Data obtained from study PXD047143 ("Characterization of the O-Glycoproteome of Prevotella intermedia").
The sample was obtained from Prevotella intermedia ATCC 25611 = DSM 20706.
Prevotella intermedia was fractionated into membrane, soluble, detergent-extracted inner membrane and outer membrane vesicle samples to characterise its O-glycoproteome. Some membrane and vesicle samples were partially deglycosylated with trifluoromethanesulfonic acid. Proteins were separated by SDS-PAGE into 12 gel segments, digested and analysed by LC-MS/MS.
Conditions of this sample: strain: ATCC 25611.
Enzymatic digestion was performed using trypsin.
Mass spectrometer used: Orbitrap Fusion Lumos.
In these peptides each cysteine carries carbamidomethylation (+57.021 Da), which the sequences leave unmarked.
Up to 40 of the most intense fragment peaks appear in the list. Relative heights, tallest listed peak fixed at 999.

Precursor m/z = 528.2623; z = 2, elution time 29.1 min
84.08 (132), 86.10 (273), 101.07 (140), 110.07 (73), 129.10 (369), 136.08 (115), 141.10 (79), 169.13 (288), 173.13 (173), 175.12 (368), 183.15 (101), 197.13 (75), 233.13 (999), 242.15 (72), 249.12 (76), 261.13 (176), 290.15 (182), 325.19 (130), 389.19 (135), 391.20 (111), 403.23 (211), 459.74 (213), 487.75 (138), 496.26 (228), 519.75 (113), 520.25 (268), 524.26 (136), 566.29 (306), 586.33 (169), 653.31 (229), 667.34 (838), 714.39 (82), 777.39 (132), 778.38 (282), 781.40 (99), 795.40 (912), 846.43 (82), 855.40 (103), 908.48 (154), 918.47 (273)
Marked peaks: 175.12 [y1 +R] | 290.15 [y2 +D] | 403.23 [y3 +I] | 566.29 [y4 +Y] | 667.34 [y5 +T] | 795.40 [y6 +Q] | 908.48 [y7 +L] | 261.13 [b2 +M[Oxidation]L] | 389.19 [b3 +Q] | 777.39 [y6-H2O] | 778.38 [y6-NH3] | 197.13 [b2-CH4SO] | 325.19 [b3-CH4SO] | 233.13 [a2] | 496.26 [p-CH4SO²⁺] | 519.75 [p-NH3²⁺] | 242.15 [internal-LQ] | 86.10 [Imm-L/I] | 101.07 [Imm-Q] | 136.08 [Imm-Y]
Interpretation: M[Oxidation]LQTYIDR 99%
Modifications: oxidation on M1
Molecular formula: C45H74N12O15S
Error: -1.6 ppm
Explained intensity: 65%
Backbone bonds with an ion: 7 of 7
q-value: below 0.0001
Neutral mass: 1054.510 Da